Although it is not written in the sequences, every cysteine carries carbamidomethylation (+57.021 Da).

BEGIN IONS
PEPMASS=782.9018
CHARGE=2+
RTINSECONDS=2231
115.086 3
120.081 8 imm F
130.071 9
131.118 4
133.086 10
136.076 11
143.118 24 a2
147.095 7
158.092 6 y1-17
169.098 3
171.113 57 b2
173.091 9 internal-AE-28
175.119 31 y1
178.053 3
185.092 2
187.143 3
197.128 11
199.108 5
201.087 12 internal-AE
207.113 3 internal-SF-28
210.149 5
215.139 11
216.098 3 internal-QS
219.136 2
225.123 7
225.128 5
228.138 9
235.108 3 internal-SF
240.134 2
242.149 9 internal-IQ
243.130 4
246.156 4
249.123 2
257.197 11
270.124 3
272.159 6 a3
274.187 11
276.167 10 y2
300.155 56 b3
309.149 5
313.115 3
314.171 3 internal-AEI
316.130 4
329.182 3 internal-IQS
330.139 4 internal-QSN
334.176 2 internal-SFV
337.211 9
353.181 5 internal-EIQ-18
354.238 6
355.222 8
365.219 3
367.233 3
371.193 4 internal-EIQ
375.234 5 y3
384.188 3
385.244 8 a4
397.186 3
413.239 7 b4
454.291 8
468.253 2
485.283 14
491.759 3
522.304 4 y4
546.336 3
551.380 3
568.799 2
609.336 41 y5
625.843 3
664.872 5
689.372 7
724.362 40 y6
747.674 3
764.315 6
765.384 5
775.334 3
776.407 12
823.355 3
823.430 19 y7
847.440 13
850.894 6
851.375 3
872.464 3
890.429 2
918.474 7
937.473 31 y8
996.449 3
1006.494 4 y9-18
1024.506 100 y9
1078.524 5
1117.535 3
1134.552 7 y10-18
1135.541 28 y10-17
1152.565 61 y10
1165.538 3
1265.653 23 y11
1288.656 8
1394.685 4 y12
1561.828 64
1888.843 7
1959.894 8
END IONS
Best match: VAEIQSNVDSFVTR
Chance of being right: 0.99
Theoretical neutral mass: 1563.7893 Da | Bond coverage: 12 of 13 | Observed mass: 1563.789 Da | Residues the ladder does not order: V1-A2

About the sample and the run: Sample conditions: organism: Physcomitrella patens. Proteolysis was carried out with trypsin. Recorded on Q Exactive.